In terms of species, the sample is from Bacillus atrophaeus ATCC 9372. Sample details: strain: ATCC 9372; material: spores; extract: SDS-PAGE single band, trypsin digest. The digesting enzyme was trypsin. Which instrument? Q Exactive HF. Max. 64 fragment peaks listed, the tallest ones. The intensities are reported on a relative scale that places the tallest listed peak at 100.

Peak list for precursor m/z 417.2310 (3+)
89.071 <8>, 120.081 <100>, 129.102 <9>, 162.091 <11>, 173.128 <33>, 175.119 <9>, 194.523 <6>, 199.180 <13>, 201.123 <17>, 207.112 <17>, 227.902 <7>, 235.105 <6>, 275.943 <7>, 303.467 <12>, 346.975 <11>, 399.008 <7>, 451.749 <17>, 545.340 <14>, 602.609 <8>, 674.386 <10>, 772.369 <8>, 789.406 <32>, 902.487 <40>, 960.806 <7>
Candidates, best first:
- FSILDEIREK	0.99
Modified residues: none | Mass error: -0.2 ppm | Intensity explained: 74% | Cleavages seen: 5 of 9 | Organism: Bacillus atrophaeus | Neutral mass: 1248.671 Da | Residues the ladder does not order: F1-S2, I7-K10
Peak labels:
545.340: y4
674.386: y5
789.406: y6
902.487: y7
451.749: y7 2+
235.105: b2
129.102: y1-H2O
772.369: y6-NH3
207.112: a2
173.128: int SI-CO
201.123: int SI
120.081: Imm-F